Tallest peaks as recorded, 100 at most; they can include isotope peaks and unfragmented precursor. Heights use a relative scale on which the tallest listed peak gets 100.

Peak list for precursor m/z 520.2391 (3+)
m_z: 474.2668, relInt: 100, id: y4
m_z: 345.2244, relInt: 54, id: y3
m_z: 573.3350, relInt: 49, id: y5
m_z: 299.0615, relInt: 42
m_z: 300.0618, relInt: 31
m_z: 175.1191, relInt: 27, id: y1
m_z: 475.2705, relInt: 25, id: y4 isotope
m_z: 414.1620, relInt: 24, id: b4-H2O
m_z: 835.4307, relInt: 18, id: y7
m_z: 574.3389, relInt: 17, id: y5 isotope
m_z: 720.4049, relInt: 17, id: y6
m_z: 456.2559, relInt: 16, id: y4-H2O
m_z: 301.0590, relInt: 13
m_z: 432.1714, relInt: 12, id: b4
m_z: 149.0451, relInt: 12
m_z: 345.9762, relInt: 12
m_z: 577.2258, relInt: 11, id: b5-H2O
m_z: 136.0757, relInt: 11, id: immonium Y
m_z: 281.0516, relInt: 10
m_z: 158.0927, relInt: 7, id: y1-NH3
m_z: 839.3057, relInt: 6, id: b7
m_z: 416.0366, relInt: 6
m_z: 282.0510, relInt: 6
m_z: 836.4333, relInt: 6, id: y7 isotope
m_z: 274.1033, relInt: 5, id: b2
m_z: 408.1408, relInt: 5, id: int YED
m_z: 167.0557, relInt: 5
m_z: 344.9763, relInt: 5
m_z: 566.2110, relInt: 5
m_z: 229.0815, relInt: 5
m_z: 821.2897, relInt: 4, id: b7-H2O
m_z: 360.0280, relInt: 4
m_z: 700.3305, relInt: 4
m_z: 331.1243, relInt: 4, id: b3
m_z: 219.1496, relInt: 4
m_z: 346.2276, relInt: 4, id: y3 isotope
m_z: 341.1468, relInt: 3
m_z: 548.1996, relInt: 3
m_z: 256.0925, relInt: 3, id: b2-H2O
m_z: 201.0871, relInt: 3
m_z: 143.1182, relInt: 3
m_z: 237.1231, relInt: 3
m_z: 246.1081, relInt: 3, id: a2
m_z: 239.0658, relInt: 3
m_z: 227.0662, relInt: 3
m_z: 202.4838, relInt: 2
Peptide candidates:
1) (cam)-DTGTYEDFVEGLR [more likely than not]
Measured neutral mass: 1557.695 Da

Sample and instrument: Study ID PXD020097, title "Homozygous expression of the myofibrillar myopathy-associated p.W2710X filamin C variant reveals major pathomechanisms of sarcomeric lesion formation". The origin of the sample is Mus musculus. Sample conditions: material: soleus muscle fiber sarcoplasm, laser-microdissected; extract: tryptic digest. Proteins were digested with trypsin. The mass spectrometer was Q Exactive.